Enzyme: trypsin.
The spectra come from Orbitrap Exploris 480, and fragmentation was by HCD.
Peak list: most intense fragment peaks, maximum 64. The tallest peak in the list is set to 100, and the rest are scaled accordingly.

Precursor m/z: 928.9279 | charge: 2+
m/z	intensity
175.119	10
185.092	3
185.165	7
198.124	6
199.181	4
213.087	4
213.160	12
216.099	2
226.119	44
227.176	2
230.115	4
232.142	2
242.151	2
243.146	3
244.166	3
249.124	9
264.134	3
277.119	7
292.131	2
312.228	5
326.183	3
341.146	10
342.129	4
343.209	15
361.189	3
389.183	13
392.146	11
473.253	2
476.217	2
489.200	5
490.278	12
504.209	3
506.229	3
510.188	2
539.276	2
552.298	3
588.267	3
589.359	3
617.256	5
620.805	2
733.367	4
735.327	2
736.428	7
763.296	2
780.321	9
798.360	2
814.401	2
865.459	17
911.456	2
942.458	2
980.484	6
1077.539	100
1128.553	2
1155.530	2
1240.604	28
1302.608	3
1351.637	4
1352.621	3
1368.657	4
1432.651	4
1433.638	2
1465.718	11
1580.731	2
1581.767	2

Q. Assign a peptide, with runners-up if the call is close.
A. FEDPQYPDEFVFPAR (secure)

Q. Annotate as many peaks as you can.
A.
y1 175.12
y3 343.21
y4 490.28
y7 865.46
y8 980.48
y9 1077.54
y9++ 539.28
y10 1240.60
y10++ 620.81
y11 1368.66
y12 1465.72
y12++ 733.37
y13 1580.73
b2 277.12
b3 392.15
b4 489.20
b5 617.26
b6 780.32
y3-NH3 326.18
y4-NH3 473.25
y11-NH3 1351.64
b6-NH3 763.30
a2 249.12
int. DP-CO 185.09
int. PQ-CO 198.12
int. DP 213.09
int. PQ 226.12
int. QY-CO 264.13
int. QY 292.13
int. DPQ 341.15
int. EDP 342.13
int. PQY 389.18
int. DPQY 504.21
int. PDEFV 588.27

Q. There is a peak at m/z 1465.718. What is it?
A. The peak at m/z 1465.718 is the ion y12, which here means the last 12 residues (PQYPDEFVFPAR), charge 1+.

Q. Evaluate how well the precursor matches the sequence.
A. theoretical_mz=928.9281; error=-0.3 ppm.

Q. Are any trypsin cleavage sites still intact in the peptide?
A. No missed sites.

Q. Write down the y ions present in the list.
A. y1, y3, y4, y7, y8, y9, y10, y11, y12 and y13.